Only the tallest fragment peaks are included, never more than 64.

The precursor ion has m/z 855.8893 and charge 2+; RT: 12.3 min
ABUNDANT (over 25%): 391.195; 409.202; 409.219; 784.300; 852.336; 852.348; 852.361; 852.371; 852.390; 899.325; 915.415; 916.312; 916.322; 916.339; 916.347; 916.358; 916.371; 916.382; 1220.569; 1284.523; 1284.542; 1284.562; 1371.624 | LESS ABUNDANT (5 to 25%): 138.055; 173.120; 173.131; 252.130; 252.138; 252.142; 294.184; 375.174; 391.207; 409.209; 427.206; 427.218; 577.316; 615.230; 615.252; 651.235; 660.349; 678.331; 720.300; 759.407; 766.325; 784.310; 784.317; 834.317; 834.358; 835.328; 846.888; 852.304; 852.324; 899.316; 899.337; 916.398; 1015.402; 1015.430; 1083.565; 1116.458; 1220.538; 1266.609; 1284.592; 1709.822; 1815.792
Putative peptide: EPLSPATVPGM[+15.9949]HTEDN
Conf.: 85%
Also possible: another sequence or form (confidence 15%)
PTMs: oxidation on M11
Molecular formula: C71H111N19O28S
Monoisotopic mass: 1709.7567 Da
Bonds covered: 5 of 15
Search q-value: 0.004
Source protein: Interferon gamma receptor 1 (IFNGR1, P15260)
Protein's organism: Homo sapiens
Residues the ladder does not order: E1-S4, P5-A6, P9-M11, H12-N16
Annotation: 916.347 -> y8 | 1284.562 -> y12 | 852.348 -> y8-CH4SO | 427.218 -> b4 | 409.209 -> b4-H2O | 1116.458 -> y10 | 1015.402 -> y9 | 899.316 -> y8-NH3 | 615.230 -> y5 | 846.888 -> parent-H2O++

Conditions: Taxonomy: Homo sapiens. Sample conditions: run type: fraction series; strain: IHW09052; material: HLA-homozygous B lymphoblastoid cells; medium: RPMI with 15% fetal bovine serum and sodium pyruvate; extract: HLA-DQ-bound peptides (SPVL3 antibody affinity eluate); fraction: RP-HPLC fraction 19. Digestion: none; peptides measured without protease treatment. These spectra were measured on TripleTOF 5600.